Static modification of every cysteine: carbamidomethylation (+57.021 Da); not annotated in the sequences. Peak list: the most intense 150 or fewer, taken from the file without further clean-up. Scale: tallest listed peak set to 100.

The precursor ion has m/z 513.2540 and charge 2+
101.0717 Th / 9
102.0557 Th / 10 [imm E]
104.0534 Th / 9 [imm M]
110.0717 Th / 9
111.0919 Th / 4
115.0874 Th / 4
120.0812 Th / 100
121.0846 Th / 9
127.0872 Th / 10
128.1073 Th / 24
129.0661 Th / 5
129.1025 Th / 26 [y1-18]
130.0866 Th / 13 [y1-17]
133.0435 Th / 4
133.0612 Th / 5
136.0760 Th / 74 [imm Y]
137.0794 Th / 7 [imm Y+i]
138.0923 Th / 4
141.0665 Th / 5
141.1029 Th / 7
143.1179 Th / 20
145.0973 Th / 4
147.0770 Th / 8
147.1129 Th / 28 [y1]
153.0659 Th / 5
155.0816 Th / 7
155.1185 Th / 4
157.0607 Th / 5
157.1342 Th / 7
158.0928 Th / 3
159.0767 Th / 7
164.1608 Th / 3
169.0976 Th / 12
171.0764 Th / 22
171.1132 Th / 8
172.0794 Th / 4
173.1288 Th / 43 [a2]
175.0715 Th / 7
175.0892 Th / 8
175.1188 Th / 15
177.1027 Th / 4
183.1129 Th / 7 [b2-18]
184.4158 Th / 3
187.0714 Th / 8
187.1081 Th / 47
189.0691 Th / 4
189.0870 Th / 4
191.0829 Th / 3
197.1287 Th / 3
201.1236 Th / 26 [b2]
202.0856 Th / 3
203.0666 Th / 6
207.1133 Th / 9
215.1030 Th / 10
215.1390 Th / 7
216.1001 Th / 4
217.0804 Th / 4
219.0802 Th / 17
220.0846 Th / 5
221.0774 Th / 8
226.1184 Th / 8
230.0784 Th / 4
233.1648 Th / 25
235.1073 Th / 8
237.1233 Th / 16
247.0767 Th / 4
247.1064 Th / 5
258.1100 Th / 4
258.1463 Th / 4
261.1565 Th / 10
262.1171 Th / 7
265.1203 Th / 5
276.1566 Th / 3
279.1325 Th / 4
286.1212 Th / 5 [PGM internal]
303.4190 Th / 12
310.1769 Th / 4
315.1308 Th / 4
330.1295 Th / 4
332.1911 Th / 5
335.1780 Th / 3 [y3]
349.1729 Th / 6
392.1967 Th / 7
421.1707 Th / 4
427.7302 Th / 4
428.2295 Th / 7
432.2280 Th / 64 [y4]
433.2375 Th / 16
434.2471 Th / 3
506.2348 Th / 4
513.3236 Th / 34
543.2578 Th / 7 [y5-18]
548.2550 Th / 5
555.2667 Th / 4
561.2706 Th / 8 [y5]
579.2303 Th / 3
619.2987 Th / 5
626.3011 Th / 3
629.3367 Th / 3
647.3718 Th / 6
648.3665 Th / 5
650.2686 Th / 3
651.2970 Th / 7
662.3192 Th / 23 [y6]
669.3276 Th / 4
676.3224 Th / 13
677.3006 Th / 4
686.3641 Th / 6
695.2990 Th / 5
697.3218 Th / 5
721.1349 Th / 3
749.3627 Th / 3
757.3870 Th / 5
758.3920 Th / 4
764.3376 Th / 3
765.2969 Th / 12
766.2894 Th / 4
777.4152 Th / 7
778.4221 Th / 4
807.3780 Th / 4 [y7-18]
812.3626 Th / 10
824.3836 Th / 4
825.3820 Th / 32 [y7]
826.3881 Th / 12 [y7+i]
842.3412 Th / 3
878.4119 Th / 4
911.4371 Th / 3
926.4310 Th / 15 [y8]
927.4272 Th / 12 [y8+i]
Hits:
  VTYTEPGMK (confidence 0.99)
PTMs: none
Chemical formula: C45H72N10O15S
Theoretical neutral mass: 1024.4899 Da
Precursor error: +3.4 ppm
Cleavages seen: 7 of 8
Observed mass: 1024.493 Da
Stretches of unproven order: G7-M8

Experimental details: Enzyme: trypsin. Note that fragmentation was by HCD.